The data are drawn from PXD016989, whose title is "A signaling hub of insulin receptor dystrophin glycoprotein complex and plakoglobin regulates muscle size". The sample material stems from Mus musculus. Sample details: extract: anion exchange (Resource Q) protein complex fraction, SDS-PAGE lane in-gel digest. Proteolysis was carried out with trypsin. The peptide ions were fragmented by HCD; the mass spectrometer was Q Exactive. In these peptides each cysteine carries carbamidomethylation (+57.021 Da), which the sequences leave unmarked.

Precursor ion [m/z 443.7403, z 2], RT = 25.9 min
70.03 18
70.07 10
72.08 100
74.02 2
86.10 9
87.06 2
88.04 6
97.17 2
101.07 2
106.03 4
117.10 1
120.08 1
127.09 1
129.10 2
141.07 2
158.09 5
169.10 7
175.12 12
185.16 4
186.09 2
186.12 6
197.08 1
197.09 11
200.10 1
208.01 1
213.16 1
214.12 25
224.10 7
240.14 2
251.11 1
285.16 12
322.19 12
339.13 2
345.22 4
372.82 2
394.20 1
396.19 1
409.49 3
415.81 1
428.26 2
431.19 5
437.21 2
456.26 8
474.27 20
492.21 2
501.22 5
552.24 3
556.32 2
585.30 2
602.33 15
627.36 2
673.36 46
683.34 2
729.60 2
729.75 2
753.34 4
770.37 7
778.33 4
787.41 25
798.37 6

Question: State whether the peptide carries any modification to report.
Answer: Yes - formylation on T5.

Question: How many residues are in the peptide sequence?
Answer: Residues: 8.

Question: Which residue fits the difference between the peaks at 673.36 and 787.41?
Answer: The residue mass of asparagine (N) is 114.04, which matches the gap of 114.05.

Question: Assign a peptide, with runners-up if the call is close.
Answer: VNAQT[+27.9949]AVR
ID confidence: 0.90

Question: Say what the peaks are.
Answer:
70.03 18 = unassigned
70.07 10 = unassigned
72.08 100 = V immonium
74.02 2 = unassigned
86.10 9 = unassigned
87.06 2 = N immonium
88.04 6 = unassigned
97.17 2 = unassigned
101.07 2 = Q immonium
106.03 4 = unassigned
117.10 1 = unassigned
120.08 1 = unassigned
127.09 1 = unassigned
129.10 2 = unassigned
141.07 2 = unassigned
158.09 5 = y1-NH3
169.10 7 = unassigned
175.12 12 = y1
185.16 4 = unassigned
186.09 2 = int NA
186.12 6 = a2
197.08 1 = unassigned
197.09 11 = b2-NH3
200.10 1 = int AQ
208.01 1 = unassigned
213.16 1 = unassigned
214.12 25 = b2
224.10 7 = unassigned
240.14 2 = unassigned
251.11 1 = unassigned
285.16 12 = b3
322.19 12 = unassigned
339.13 2 = unassigned
345.22 4 = y3
372.82 2 = unassigned
394.20 1 = y7++
396.19 1 = b4-NH3
409.49 3 = unassigned
415.81 1 = unassigned
428.26 2 = unassigned
431.19 5 = unassigned
437.21 2 = unassigned
456.26 8 = y4-H2O
474.27 20 = y4
492.21 2 = unassigned
501.22 5 = unassigned
552.24 3 = unassigned
556.32 2 = unassigned
585.30 2 = y5-NH3
602.33 15 = y5
627.36 2 = unassigned
673.36 46 = y6
683.34 2 = unassigned
729.60 2 = unassigned
729.75 2 = unassigned
753.34 4 = unassigned
770.37 7 = y7-NH3
778.33 4 = unassigned
787.41 25 = y7
798.37 6 = unassigned